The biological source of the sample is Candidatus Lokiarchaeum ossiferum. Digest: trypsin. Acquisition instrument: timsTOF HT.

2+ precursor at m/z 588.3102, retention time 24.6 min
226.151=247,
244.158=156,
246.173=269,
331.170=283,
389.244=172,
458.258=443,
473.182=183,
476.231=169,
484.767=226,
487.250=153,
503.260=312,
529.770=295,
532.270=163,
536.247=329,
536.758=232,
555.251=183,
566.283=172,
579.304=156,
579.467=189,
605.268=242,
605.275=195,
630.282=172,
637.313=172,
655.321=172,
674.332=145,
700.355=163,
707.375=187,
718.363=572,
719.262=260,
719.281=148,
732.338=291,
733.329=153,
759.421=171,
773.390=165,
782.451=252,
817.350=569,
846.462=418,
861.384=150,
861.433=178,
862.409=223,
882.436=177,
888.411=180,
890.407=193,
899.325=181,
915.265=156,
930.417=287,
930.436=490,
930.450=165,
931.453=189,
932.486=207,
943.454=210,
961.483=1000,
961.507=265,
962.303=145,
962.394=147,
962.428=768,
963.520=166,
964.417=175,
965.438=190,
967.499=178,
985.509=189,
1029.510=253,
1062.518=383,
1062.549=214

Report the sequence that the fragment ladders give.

The neutral mass of the precursor (m/z 588.3102, 2+) is 1174.606 Da.

y series | from C-terminus | start H2O + H+ (19.018):
y? 476.231: +457.213 = a stretch that the mass alone does not identify
y? 605.275: +129.044 = E
y? 718.363: +113.088 = L/I
y? 846.462: +128.099 = K
y? 961.483: +115.021 = D
y? 1062.518: +101.035 = T
End of the y ladder to MH+: 113.10 = L/I

With a proton (1.007) as the starting point, the b ladder from the N-terminus reads:
b? 458.258: +457.251 = a stretch that the mass alone does not identify
b? 930.436: +472.178 = a stretch that the mass alone does not identify
b? 1029.510: +99.074 = V
Difference between MH+ less water and the last b ion: 128.09 = K

From b 930.436, y 476.231 and the neutral mass: 230.05 = possibly D + D

These singly charged ions give only part of the sequence: LTDKLE[230.05]VK. Any L could be I.

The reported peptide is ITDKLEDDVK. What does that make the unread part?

DD accounts for the 230.05 gap (calc. 230.054).
The whole peptide comes to 1174.608 Da, against 1174.606 measured.

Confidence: firm
Identified fragments: 458.26 b4, 476.23 y4, 579.30 precursor-H2O²⁺, 605.28 y5, 700.36 y6-H2O, 718.36 y6, 846.46 y7, 930.44 b8, 961.48 y8, 1029.51 b9, 1062.52 y9